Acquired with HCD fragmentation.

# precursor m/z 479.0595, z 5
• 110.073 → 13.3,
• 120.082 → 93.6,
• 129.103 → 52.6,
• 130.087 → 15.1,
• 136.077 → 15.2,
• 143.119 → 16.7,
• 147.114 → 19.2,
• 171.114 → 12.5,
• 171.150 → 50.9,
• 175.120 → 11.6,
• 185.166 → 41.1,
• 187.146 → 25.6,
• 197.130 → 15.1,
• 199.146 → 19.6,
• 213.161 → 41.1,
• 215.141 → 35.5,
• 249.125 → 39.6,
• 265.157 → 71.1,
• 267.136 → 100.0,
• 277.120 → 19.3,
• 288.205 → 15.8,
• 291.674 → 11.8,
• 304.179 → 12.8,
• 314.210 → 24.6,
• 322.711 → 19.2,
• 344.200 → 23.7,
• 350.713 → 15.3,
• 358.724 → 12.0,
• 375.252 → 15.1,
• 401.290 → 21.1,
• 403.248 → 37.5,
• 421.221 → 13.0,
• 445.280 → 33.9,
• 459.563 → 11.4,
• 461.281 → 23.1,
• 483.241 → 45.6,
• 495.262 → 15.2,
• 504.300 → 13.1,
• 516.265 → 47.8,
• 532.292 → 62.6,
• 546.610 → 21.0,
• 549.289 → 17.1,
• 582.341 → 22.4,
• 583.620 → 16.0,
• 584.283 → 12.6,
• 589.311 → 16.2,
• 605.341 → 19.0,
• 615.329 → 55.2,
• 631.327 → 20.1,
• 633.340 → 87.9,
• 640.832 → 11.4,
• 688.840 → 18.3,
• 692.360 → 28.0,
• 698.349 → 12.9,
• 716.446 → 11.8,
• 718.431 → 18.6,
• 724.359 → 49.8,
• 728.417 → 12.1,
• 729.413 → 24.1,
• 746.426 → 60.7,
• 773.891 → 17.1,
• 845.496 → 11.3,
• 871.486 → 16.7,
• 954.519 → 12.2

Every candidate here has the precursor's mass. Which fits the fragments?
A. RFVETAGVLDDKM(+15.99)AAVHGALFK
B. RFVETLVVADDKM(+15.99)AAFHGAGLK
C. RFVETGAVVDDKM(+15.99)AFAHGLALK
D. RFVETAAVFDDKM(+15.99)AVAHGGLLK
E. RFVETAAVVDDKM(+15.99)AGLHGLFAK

B
Matched b and y ions: 5 for A, 22 for B, 5 for C, 6 for D and 5 for E.

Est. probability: 0.99
Ions assigned:
imm H	110.073
imm F	120.082
y1-H2O	129.103
y1-NH3	130.087
internal VA-CO	143.119
y1	147.114
internal VA	171.114
internal VV-CO	171.150
internal LV-CO	185.166
internal TL-CO	187.146
internal TL-H2O	197.130
internal VV	199.146
internal LV	213.161
internal TL	215.141
y6++	291.674
b2	304.179
internal TLV	314.210
a3	375.252
b3	403.248
y12+++	421.221
y5	445.280
y13+++	459.563
y14+++	483.241
a4	504.300
y15+++	516.265
b4	532.292
y16+++	549.289
y6	582.341
b5-H2O	615.329
y12++	631.327
b5	633.340
y13++	688.840
b19+++	692.360
a6	718.431
y14++	724.359
b6-H2O	728.417
y7	729.413
b6	746.426
y15++	773.891
b7	845.496
y9	871.486
y10-CH4SO	954.519